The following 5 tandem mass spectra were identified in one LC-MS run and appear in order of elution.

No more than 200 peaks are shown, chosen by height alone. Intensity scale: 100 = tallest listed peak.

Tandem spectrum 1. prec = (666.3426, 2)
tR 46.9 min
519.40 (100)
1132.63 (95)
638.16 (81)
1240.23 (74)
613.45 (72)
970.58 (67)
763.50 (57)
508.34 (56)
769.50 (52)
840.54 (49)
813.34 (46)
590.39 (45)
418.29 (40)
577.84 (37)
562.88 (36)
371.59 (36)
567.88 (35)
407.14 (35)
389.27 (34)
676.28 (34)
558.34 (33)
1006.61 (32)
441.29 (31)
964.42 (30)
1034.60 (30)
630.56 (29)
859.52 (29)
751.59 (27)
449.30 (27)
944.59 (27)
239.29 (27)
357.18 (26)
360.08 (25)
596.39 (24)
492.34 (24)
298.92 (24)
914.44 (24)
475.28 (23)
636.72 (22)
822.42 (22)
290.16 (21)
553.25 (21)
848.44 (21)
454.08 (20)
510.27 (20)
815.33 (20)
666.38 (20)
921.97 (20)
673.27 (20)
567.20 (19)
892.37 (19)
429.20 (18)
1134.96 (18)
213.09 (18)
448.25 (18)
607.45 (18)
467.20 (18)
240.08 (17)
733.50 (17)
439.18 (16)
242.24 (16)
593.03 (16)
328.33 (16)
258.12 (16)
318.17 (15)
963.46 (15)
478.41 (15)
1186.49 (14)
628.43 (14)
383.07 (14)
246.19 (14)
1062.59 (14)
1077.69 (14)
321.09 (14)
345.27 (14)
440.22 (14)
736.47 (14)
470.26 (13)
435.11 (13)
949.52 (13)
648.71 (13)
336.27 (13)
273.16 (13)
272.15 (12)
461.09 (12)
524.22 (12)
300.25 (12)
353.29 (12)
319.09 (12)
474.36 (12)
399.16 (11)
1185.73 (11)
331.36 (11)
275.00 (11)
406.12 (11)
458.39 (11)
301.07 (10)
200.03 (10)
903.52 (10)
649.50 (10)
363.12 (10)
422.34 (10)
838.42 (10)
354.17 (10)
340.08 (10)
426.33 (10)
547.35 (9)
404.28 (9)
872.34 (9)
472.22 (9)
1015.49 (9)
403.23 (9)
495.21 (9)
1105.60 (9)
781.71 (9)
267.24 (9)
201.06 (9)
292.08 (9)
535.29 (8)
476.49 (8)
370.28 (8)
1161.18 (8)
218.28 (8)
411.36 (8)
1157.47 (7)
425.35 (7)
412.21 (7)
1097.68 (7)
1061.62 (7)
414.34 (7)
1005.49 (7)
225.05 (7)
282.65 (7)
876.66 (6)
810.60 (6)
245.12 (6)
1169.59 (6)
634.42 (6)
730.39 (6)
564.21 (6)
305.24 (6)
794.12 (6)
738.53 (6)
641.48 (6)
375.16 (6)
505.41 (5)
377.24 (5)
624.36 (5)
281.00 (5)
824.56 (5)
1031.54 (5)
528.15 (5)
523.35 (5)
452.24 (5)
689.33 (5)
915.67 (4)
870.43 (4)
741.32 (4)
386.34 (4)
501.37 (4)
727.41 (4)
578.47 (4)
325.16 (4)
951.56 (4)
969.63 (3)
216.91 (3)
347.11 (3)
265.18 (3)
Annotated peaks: 290.16: y2 | 418.29: y4 | 519.40: y5 | 769.50: y7 | 840.54: y8 | 969.63: y9 | 1132.63: y10 | 363.12: b3 | 492.34: b4 | 676.28: b6 | 813.34: b7 | 914.44: b8 | 273.16: y2-NH3 | 501.37: y5-H2O | 951.56: y9-H2O | 345.27: b3-H2O | 475.28: b4-NH3 | 535.29: a5
Possible peptides:
- AQYEALHTGAE[+14.0157]K | 0.90
Mods: methylation on E11
Cleavages seen: 8 of 11
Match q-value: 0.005
Order not shown by the fragments: A1-Q2, G9-A10, E11-K12

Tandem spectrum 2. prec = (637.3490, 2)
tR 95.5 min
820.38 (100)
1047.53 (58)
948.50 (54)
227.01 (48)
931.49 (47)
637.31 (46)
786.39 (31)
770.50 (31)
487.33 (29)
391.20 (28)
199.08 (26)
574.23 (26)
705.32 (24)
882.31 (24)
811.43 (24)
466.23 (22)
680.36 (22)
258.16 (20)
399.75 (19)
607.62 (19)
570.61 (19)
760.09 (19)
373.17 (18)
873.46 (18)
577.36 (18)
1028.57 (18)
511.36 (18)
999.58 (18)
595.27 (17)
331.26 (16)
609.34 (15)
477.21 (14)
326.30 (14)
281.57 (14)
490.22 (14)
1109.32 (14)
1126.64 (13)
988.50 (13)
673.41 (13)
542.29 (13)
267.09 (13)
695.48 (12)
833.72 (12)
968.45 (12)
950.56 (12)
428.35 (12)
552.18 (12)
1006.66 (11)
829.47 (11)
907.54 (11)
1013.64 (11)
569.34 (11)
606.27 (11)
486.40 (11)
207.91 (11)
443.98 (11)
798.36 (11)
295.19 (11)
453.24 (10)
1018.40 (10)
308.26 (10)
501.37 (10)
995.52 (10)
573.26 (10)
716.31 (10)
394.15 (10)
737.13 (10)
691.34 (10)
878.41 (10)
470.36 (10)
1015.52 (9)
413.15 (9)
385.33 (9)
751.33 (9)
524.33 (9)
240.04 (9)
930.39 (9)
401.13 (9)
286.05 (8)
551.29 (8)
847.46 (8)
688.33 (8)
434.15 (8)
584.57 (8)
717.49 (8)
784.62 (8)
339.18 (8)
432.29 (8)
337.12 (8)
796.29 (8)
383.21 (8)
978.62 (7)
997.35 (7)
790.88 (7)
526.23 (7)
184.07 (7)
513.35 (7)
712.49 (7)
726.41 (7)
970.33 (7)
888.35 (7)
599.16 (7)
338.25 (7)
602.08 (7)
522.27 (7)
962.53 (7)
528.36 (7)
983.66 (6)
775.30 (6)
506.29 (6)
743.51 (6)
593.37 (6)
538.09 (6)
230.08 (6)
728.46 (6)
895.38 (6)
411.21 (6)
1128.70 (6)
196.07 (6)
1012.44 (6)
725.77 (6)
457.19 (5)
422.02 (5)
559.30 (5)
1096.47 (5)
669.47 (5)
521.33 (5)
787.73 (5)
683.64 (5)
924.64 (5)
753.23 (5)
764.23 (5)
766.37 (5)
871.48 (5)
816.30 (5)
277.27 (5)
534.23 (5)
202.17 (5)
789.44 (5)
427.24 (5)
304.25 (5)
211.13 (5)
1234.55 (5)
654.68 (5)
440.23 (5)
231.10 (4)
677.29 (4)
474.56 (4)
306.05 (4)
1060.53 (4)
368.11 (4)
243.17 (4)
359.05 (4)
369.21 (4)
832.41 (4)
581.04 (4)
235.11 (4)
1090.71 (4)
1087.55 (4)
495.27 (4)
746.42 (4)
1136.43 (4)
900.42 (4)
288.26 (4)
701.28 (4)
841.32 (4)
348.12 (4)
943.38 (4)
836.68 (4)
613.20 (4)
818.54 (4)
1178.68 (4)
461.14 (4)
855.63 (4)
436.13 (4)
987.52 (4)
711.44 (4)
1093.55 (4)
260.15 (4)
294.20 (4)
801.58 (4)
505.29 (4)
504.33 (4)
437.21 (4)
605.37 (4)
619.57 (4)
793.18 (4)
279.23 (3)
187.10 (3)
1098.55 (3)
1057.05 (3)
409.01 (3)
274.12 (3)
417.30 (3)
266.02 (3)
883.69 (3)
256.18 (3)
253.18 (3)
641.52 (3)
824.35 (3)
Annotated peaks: 260.15: y2 | 391.20: y3 | 577.36: y5 | 705.32: y6 | 820.38: y7 | 948.50: y8 | 1047.53: y9 | 524.33: y9++ | 227.01: b2 | 326.30: b3 | 569.34: b5 | 243.17: y2-NH3 | 373.17: y3-H2O | 559.30: y5-H2O | 688.33: y6-NH3 | 930.39: y8-H2O | 308.26: b3-H2O | 551.29: b5-H2O | 680.36: b6-NH3 | 199.08: a2
Possible peptides:
- LLVQN[+0.9840]QGEMIK | 0.98
Mods: deamidation on N5
Cleavages seen: 7 of 10
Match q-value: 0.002
Order not shown by the fragments: G7-E8, I10-K11

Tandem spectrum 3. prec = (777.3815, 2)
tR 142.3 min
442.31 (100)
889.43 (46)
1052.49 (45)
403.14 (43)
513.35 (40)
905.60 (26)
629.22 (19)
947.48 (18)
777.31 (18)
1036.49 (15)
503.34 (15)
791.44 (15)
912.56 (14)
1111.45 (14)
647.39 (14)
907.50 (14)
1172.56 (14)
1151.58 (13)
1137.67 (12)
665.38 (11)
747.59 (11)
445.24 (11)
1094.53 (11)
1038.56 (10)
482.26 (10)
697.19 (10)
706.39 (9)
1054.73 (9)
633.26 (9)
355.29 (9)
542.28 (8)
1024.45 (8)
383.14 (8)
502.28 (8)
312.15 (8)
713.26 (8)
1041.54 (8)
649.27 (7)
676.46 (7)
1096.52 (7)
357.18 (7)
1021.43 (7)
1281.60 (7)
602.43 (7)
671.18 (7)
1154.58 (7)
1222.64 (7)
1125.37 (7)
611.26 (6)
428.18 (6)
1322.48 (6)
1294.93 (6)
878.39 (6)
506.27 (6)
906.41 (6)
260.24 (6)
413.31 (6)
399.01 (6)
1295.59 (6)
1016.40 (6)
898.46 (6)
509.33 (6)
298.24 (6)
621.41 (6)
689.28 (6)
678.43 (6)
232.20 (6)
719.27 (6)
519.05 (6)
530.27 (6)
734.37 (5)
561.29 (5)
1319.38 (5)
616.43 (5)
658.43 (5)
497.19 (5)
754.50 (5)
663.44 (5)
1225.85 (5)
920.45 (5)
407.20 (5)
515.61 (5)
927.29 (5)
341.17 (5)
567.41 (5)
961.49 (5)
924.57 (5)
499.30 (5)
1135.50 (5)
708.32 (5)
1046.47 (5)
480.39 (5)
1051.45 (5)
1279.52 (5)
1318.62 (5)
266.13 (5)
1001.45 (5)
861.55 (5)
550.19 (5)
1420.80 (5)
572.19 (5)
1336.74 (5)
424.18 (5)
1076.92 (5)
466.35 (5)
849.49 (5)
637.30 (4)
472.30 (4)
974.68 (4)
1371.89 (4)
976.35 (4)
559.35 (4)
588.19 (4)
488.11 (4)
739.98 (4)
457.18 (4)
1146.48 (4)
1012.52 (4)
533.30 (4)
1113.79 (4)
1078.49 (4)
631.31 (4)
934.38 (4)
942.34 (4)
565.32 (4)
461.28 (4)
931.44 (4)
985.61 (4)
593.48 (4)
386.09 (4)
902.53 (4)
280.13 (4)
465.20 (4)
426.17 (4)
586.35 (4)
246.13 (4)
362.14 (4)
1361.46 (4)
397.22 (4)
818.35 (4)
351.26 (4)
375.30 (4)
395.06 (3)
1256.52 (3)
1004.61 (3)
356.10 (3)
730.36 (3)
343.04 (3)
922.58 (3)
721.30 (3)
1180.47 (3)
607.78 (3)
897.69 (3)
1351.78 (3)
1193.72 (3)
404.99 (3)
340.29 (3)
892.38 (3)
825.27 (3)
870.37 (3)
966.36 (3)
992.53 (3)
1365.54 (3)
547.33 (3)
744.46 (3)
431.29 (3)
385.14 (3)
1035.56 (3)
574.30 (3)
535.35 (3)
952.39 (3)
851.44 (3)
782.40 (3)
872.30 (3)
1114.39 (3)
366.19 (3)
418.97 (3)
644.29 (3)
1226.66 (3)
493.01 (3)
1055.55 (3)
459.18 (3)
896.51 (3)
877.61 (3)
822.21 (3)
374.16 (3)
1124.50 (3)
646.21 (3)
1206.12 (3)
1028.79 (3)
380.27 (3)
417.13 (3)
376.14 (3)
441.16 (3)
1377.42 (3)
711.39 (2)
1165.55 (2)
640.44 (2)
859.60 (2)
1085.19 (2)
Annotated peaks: 442.31: y4 | 513.35: y5 | 791.44: y7 | 905.60: y8 | 1052.49: y9 | 1151.58: y10 | 403.14: b3 | 502.28: b4 | 649.27: b5 | 878.39: b7 | 1041.54: b8 | 385.14: b3-H2O | 631.31: b5-H2O | 1024.45: b8-NH3 | 1094.53: b9-H2O | 906.41: y8 13C
Possible peptides:
- C[+57.0215]VE[+14.0157]VFNDYAPLGR | 0.90
Mods: carbamidomethylation on C1 and methylation on E3
Cleavages seen: 7 of 12
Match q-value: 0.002
Order not shown by the fragments: C1-E3, P10-R13

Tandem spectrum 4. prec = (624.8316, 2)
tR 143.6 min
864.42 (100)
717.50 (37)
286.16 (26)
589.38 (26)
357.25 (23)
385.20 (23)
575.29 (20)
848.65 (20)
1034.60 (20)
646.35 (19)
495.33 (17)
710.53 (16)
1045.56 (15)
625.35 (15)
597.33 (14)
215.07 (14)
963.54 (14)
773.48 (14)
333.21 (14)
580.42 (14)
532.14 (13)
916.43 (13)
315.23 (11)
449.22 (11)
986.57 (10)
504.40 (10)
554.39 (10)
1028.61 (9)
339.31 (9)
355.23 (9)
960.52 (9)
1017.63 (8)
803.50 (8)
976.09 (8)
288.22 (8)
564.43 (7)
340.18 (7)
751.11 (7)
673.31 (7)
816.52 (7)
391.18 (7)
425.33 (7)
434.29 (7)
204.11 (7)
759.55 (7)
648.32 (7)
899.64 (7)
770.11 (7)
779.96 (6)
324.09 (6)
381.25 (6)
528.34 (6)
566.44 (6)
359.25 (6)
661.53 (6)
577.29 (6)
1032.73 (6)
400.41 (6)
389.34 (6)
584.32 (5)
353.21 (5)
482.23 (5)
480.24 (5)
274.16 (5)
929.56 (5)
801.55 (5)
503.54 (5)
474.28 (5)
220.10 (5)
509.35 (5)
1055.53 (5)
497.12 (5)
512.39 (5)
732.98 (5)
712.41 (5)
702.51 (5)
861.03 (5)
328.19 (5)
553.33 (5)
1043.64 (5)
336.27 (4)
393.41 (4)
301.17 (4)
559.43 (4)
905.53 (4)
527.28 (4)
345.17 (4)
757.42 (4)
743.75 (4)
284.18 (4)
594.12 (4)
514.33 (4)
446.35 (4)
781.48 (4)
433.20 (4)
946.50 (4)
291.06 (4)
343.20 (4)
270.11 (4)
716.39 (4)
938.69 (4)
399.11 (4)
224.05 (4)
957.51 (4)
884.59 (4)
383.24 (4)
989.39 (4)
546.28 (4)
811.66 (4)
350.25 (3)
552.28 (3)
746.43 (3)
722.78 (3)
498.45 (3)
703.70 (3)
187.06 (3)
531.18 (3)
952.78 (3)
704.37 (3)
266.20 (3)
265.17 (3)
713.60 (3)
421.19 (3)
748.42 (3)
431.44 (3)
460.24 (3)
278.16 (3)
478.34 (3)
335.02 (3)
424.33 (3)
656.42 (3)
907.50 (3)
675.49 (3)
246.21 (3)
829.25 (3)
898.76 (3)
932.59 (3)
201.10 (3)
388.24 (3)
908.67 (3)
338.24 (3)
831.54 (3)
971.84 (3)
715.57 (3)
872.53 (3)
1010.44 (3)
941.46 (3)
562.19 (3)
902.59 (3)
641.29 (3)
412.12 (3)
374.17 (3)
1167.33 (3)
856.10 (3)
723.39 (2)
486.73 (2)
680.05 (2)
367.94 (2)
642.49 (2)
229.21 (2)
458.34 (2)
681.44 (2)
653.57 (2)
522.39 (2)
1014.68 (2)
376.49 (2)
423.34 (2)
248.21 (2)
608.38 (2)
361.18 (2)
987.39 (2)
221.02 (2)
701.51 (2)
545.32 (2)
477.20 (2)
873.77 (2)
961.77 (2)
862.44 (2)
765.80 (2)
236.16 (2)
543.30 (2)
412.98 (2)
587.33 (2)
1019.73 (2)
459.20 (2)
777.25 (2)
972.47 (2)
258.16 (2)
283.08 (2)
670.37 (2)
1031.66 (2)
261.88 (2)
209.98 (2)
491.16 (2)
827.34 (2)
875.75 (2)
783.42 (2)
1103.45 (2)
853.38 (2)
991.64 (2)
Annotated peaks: 204.11: y2 | 333.21: y3 | 446.35: y4 | 589.38: y5 | 717.50: y6 | 864.42: y7 | 963.54: y8 | 1034.60: y9 | 575.29: y10++ | 215.07: b2 | 286.16: b3 | 385.20: b4 | 803.50: b7 | 916.43: b8 | 1045.56: b9 | 315.23: y3-H2O | 514.33: b5-H2O | 1028.61: b9-NH3 | 258.16: a3 | 357.25: a4 | 1017.63: y9-NH3 or a9
Possible peptides:
- VDAVFQE[+14.0157]LEGK | 0.90
Mods: methylation on E7
Cleavages seen: 9 of 10
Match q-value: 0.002
Order not shown by the fragments: G10-K11

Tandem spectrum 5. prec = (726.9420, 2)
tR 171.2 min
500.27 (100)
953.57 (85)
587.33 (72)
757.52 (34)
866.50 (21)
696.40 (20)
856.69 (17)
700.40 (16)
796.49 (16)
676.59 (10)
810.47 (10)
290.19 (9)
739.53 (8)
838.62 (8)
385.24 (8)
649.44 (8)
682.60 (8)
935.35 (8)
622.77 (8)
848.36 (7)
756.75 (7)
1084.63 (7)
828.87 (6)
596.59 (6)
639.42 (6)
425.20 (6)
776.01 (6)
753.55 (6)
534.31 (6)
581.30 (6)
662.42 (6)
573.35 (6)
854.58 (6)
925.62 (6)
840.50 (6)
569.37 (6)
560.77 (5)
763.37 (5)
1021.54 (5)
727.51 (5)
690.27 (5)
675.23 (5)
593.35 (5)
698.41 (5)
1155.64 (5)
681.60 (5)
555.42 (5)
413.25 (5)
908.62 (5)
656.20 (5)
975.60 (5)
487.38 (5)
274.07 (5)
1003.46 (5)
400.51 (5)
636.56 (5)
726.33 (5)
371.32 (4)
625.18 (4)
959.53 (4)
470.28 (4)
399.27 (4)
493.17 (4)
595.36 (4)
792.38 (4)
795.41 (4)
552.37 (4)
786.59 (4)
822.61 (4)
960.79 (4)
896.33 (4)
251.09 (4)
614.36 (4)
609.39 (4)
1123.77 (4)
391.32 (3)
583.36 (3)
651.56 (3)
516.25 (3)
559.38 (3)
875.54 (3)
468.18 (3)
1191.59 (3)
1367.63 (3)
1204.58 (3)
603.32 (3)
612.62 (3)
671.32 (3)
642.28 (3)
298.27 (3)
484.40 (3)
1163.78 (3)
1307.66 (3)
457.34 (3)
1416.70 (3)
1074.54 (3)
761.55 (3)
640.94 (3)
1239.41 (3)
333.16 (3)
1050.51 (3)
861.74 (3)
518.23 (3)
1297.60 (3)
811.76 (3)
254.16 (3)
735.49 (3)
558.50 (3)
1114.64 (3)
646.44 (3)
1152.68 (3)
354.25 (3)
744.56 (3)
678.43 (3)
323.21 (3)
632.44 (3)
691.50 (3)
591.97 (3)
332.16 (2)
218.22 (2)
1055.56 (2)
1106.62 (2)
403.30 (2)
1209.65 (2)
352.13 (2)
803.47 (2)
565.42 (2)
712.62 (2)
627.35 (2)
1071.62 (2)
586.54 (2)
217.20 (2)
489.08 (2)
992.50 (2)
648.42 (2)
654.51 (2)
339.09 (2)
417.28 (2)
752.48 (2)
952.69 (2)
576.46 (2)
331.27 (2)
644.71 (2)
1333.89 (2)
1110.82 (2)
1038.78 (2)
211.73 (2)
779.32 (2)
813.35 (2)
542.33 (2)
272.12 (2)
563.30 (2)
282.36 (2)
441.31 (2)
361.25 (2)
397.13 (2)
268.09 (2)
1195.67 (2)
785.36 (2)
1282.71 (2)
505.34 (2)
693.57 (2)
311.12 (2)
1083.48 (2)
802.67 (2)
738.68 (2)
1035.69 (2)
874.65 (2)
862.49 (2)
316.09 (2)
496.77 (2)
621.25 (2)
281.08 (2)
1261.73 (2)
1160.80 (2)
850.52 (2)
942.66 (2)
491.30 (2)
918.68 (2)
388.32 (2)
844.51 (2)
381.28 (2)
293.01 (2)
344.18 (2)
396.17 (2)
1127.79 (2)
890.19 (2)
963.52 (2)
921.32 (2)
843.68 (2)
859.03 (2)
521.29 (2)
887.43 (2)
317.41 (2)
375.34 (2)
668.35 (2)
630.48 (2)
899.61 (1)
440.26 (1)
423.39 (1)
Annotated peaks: 290.19: y2 | 403.30: y3 | 500.27: y4 | 587.33: y5 | 700.40: y6 | 757.52: y7 | 856.69: y8 | 1084.63: y10 | 1155.64: y11 | 298.27: b3 | 696.40: b7 | 866.50: b9 | 953.57: b10 | 1163.78: b12 | 272.12: y2-H2O | 385.24: y3-H2O | 739.53: y7-H2O | 678.43: b7-H2O
Possible peptides:
- AIIADLVGLSPLE[+14.0157]K | 0.90
Mods: methylation on E13
Cleavages seen: 9 of 13
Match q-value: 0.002
Order not shown by the fragments: A1-I3, D5-L6, E13-K14

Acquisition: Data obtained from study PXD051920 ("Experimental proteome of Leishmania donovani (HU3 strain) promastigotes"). This one is from Leishmania donovani. Experimental condition: strain: HU3; material: promastigote cells; time: mid-logarithmic growth phase; medium: RPMI with 10% fetal bovine serum and hemin. Protein digestion was performed with trypsin. Mass spectrometer used: LTQ Orbitrap Velos. Expect fragment mass errors of up to 0.5 m/z.